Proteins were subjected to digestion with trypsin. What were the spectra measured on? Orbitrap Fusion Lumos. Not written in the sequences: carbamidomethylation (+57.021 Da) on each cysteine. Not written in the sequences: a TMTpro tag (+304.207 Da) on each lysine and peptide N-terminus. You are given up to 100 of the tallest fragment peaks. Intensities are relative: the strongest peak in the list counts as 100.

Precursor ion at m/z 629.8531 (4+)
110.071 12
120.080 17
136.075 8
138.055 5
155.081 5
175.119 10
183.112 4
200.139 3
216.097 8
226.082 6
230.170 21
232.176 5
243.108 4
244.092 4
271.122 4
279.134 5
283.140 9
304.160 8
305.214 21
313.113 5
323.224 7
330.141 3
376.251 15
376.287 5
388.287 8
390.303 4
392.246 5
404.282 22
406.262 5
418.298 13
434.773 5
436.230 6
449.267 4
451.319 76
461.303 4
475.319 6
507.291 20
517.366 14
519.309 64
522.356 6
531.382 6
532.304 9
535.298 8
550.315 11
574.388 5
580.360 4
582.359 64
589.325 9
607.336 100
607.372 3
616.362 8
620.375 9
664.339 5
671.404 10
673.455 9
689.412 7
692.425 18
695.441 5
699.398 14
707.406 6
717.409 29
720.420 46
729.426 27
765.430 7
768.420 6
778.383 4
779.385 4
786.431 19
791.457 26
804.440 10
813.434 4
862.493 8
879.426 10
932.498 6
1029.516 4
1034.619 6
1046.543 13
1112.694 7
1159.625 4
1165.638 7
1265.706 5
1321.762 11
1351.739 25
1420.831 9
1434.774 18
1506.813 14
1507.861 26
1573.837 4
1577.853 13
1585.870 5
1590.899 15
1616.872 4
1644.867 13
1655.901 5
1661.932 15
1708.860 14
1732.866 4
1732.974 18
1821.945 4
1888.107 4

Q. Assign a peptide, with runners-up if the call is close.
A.
1. SGTGIAAM[+15.9949]SVMRPELIMK: 95%

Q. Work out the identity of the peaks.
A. 451.32 [y1 +K], 582.36 [y2 +M], 695.44 [y3 +I], 1034.62 [y6 +PEL], 1321.76 [y8 +MR], 1420.83 [y9 +V], 1507.86 [y10 +S], 392.25 [b1 +S], 449.27 [b2 +G], 550.32 [b3 +T], 607.34 [b4 +G], 720.42 [b5 +I], 791.46 [b6 +A], 862.49 [b7 +A], 1708.86 [b14], 1821.95 [b15 +L], 1590.90 [y11-CH4SO], 1661.93 [y12-CH4SO], 1732.97 [y13-CH4SO], 532.30 [b3-H2O], 589.33 [b4-H2O], 1644.87 [b14-CH4SO], 692.43 [a5], 216.10 [int GTG], 305.21 [whole tag]

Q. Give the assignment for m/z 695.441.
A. Ion: y3. m/z: 695.441. Corresponds to the last 3 residues (IMK), charge 1+.